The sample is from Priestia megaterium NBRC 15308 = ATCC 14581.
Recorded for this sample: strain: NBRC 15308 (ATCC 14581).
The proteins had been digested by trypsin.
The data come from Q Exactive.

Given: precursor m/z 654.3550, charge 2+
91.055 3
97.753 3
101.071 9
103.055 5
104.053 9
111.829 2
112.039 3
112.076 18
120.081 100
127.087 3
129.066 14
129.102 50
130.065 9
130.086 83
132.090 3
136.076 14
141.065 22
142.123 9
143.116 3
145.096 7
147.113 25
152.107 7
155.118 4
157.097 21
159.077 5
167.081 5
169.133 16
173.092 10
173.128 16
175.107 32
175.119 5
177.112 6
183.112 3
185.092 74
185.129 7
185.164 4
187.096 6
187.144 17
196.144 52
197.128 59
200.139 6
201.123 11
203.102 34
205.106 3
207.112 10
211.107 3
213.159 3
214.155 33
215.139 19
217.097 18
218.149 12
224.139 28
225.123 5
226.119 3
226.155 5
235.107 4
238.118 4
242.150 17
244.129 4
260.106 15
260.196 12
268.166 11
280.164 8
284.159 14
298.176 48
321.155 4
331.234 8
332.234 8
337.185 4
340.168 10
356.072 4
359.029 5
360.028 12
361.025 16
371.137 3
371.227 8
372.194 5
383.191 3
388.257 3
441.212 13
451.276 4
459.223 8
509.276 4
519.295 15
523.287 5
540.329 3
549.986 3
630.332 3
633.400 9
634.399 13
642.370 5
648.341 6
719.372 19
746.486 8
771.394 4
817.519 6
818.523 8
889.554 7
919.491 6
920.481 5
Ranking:
#1 QLFSLAEMQLK (confidence 99%)
Chemical formula: C59H98N14O17S
Theoretical neutral mass: 1306.6955 Da
Precursor error: -0.0 ppm
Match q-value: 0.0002
Protein: Oligopeptidase (pz-A, A0A0B6AEI7)
Location: 111-121
Protein's organism: Priestia megaterium
Measured neutral mass: 1306.695 Da
Order not fixed by the main ion series: Q1-L2, S4-L5
Identified fragments: 147.113 [y1], 260.196 [y2], 388.257 [y3], 519.295 [y4], 648.341 [y5], 719.372 [y6], 919.491 [y8], 242.150 [b2], 129.102 [y1-H2O], 130.086 [y1-NH3], 371.227 [y3-NH3], 630.332 [y5-H2O], 224.139 [b2-H2O], 225.123 [b2-NH3], 372.194 [b3-NH3], 459.223 [b4-NH3], 642.370 [b6-H2O], 771.394 [b7-H2O], 101.071 [a1], 214.155 [a2], 104.053 [imm(M)], 120.081 [imm(F)]